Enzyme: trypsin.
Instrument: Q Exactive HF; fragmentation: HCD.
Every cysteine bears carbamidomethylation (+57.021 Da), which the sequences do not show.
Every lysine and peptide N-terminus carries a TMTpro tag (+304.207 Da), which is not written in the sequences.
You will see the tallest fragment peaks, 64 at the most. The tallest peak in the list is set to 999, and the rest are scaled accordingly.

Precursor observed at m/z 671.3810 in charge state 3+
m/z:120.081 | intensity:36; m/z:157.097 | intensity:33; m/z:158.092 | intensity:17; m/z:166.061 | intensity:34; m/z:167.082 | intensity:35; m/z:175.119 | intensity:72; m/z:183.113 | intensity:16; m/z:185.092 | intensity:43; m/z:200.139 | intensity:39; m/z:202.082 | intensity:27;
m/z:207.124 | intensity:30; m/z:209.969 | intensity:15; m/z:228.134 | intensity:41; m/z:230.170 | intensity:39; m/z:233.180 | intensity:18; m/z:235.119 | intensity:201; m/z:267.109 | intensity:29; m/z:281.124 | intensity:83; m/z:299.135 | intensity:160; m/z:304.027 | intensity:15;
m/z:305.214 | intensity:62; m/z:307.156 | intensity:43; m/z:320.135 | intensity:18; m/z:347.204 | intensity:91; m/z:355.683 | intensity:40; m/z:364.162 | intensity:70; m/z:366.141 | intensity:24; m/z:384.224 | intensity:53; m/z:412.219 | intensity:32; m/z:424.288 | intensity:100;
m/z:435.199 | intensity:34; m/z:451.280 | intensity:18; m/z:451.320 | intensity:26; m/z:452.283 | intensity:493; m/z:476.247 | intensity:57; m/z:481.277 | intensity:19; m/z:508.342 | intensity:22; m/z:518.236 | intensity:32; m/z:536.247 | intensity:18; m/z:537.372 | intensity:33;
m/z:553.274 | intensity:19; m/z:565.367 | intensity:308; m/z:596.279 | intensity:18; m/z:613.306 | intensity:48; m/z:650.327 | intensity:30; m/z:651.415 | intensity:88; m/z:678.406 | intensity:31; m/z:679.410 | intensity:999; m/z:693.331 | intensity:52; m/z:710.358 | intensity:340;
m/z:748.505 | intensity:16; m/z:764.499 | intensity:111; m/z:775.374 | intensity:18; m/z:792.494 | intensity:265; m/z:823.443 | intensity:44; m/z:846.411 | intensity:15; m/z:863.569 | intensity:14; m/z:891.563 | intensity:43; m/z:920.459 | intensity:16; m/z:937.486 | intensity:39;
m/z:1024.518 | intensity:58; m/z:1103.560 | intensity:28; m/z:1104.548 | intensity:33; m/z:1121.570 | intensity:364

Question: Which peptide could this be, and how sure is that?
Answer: FINLVPSNLPHEATR, almost certain

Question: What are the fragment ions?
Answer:
120.081 → immonium F
157.097 → int(PS-CO)
158.092 → y1-NH3
167.082 → int(PS-H2O)
175.119 → y1
185.092 → int(PS)
200.139 → int(IN-CO)
202.082 → int(SN)
207.124 → int(PH-CO)
228.134 → int(IN)
235.119 → int(PH)
267.109 → int(HE)
281.124 → int(PSN-H2O)
299.135 → int(PSN)
305.214 → cleaved tag
307.156 → y5++
347.204 → y3
355.683 → y6++
364.162 → int(PHE)
412.219 → int(PSNL)
424.288 → a1
435.199 → int(PHEA)
452.283 → b1
476.247 → y4
536.247 → int(PHEAT)
537.372 → a2
565.367 → b2
596.279 → y5-NH3
613.306 → y5
651.415 → a3
679.410 → b3
693.331 → y6-NH3
710.358 → y6
764.499 → a4
792.494 → b4
823.443 → y7
863.569 → a5
891.563 → b5
920.459 → y8-NH3
937.486 → y8
1024.518 → y9
1103.560 → y10-H2O
1104.548 → y10-NH3
1121.570 → y10

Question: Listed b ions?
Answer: b1, b2, b3, b4 and b5.

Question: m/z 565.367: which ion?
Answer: m/z 565.367 is due to b2, that is, the first 2 residues (FI), charge 1+.

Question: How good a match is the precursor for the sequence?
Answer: The calculated m/z is 671.3798, so the error is +1.8 ppm.